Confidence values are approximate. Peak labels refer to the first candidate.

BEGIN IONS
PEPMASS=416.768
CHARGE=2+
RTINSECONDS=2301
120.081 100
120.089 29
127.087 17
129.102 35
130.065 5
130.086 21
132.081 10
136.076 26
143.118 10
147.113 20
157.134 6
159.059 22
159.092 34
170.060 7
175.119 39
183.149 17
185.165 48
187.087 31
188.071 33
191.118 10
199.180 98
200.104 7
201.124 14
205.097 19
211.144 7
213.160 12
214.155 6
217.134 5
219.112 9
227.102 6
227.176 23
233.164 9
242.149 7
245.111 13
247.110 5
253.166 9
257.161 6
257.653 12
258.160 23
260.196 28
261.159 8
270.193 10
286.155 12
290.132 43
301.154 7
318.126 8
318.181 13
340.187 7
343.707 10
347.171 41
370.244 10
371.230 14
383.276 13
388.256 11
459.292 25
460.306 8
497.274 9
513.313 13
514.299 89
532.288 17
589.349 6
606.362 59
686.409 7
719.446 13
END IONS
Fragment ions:
immonium F	120.081
y1-H2O	129.102
y1-NH3	130.086
y1	147.113
a2	199.180
b2	227.176
y2	260.196
int. FAQ	347.171
y3-H2O	370.244
y3-NH3	371.230
y3	388.256
y4	459.292
y5	606.362
y6	719.446
Hits:
  LLFAQLK	0.99
PTMs: none
Calculated monoisotopic mass: 831.5218 Da
Share of listed intensity explained: 39%
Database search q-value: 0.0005
Protein match: Pantetheinase (Vnn1, Q9Z0K8)
Protein's organism: Mus musculus
Residues whose order the peaks leave open: none

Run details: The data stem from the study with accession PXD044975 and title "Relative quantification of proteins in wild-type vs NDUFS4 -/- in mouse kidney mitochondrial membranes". Sample species: Mus musculus. Sample details: material: kidney mitochondrial membranes; genotype: wild type; health: healthy; time: age 4-5 weeks. Digestion was done with trypsin. Spectra were recorded on Q Exactive HF using HCD fragmentation.